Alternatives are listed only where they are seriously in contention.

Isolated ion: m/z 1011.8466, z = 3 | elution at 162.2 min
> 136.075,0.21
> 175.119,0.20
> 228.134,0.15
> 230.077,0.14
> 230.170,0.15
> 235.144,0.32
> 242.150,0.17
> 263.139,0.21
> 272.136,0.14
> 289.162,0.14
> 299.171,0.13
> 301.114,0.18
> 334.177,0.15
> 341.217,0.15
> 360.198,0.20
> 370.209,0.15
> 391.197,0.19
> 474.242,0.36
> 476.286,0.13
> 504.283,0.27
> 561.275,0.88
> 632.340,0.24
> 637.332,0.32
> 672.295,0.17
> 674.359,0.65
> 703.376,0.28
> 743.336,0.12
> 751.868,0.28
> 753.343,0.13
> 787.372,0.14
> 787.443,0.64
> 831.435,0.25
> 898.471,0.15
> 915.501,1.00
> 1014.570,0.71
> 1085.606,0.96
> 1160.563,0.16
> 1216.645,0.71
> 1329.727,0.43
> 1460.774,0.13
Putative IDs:
1. YVAGIQAQGGTNINDAMLMAVQLLSNANR	firm, 99%
Mods: none | Molecular formula: C128H213N39O42S2 | Share of listed intensity explained: 89% | Bonds covered: 21 of 28 | Taxon: Felis catus | Residues the ladder does not order: Y1-V2, G9-N12, I13-A16
Marked peaks: 915.50 = y8 | 1085.61 = y10 | 561.28 = y5 | 1014.57 = y9 | 1216.65 = y11 | 674.36 = y6 | 787.44 = y7 | 1329.73 = y12 | 474.24 = y4 | 235.14 = a2 | 703.38 = b7 | 504.28 = b5 | 831.44 = b8 | 632.34 = b6 | 263.14 = b2 | 136.08 = imm Y | 360.20 = y3 | 175.12 = y1 | 391.20 = b4 | 301.11 = internal NDA | 242.15 = internal IQ | 1160.56 = b12 | 898.47 = y8-NH3 | 370.21 = internal AGIQ | 334.18 = b3 | 341.22 = internal VQL | 228.13 = internal NI | 289.16 = y2 | 230.08 = internal ND | 272.14 = y2-NH3 | 299.17 = internal GIQ | 1460.77 = y13 | 476.29 = a5

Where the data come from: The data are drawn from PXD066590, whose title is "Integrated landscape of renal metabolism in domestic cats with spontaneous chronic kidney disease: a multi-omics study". The origin of the sample is Felis catus. Sample details: material: kidney medulla. Digestion was done with trypsin. Mass spectrometer: Orbitrap Fusion Lumos.